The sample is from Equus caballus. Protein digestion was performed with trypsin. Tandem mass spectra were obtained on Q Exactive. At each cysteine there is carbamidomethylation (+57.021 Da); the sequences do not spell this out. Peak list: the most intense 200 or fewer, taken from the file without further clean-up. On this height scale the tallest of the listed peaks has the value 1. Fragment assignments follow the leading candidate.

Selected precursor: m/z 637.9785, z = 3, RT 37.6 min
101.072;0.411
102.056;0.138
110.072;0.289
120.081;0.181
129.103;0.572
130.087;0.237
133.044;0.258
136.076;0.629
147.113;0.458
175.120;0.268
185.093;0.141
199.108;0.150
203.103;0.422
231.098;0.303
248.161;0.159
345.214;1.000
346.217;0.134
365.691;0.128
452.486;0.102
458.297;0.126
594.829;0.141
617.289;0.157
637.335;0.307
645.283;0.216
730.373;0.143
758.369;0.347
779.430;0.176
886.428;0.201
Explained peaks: 101.07 immonium Q, 102.06 immonium E, 129.10 y1-H2O, 130.09 y1-NH3, 133.04 immonium C(cam), 136.08 immonium Y, 147.11 y1, 199.11 PT internal, 203.10 a2, 231.10 b2, 248.16 y2, 345.21 y3, 346.22 y3 M+1, 458.30 y4, 617.29 a5, 645.28 b5, 730.37 a6, 758.37 b6, 779.43 y7, 886.43 b7
Match: TEEREIQCSGYTLPTK - 99%
PTMs: only the fixed ones
Chemical formula: C80H130N22O30S
Error: +4.8 ppm
Bond coverage: 9 of 15
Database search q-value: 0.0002
Source protein: Cartilage intermediate layer protein (CILP, F7C2J3)
Location: 471-486
Taxon: Equus caballus
Residues whose order the peaks leave open: T1-E2, E3-E5, C8-S9, G10-T12